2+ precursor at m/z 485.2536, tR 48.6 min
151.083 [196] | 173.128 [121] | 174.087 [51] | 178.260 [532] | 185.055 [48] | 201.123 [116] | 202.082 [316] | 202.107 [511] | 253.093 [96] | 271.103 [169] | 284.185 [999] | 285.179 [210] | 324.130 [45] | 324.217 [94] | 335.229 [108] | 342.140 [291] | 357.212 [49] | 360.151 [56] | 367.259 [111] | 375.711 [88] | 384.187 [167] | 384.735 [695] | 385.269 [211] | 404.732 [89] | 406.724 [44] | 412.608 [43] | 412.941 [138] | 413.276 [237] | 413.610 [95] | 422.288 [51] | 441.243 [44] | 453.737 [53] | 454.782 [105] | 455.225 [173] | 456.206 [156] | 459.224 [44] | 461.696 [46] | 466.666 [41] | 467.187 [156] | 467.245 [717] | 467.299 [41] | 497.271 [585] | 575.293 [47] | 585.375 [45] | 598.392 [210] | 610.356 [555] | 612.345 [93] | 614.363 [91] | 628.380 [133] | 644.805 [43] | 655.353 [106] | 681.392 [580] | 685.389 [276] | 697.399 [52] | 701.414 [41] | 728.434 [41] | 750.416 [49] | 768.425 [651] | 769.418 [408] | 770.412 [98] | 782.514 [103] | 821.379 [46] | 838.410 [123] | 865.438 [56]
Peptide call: NSSAIIDHI, probability 0.99
Calculated mass: 968.4927 Da
Precursor error: -0.1 ppm
Backbone bonds with an ion: 6 of 8
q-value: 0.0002
Protein's organism: Homo sapiens
Observed mass: 968.493 Da
Marked peaks:
ion	m/z
y7	768.425
y4	497.271
y6	681.392
y5	610.356
b2	202.082
b4-H2O	342.140
b5-H2O	455.225
b3-H2O	271.103
y3	384.187
b5-NH3	456.206
b8	838.410
y7-H2O^2	375.711
b4	360.151
a2	174.087
y7-H2O	750.416
b2-NH3	185.055
b8-NH3	821.379

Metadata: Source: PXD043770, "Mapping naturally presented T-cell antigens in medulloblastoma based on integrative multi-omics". Origin (species): Homo sapiens. A protease was not used on the sample before the peptides were measured. Instrument = Orbitrap Fusion Lumos; fragmentation = CID.